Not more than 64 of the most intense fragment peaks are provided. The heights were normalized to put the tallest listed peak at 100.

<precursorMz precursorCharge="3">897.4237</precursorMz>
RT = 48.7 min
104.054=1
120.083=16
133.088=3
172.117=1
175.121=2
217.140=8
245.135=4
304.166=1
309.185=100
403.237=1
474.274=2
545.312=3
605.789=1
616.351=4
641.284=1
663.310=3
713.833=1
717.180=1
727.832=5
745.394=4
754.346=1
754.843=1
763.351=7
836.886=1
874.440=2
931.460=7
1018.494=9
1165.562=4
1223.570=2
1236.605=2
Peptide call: MLFDTHTHLNDEAFSGEEAAAVER
Assignment confidence: 99%
Mass error: +15.4 ppm | Explained intensity: 46% | Cleavages seen: 14 of 23 | Source protein: TatD family deoxyribonuclease (CKN69_09080, A0A2R8A3G0) | Protein positions: 1-24 | Protein's organism: Carnobacterium divergens | Precursor neutral mass: 2689.249 Da | Order not fixed by the main ion series: M1-L2, F3-D11
Ions assigned:
* 175.121 = y1
* 304.166 = y2
* 403.237 = y3
* 474.274 = y4
* 545.312 = y5
* 616.351 = y6
* 745.394 = y7
* 874.440 = y8
* 931.460 = y9
* 1018.494 = y10
* 1165.562 = y11
* 1236.605 = y12
* 1223.570 = y22²⁺
* 245.135 = b2
* 663.310 = b11²⁺
* 727.832 = b12²⁺
* 763.351 = b13²⁺
* 836.886 = b14²⁺
* 754.346 = b13-H2O²⁺
* 754.843 = b13-NH3²⁺
* 217.140 = a2
* 104.054 = immonium M
* 120.083 = immonium F

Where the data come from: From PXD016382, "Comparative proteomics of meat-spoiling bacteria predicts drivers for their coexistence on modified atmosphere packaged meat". Experimental condition: material: bacterial cells; medium: meat simulation medium; time: exponential growth phase. Proteolysis was carried out with trypsin. The mass spectrometer used was Q Exactive HF-X, with HCD as the fragmentation method.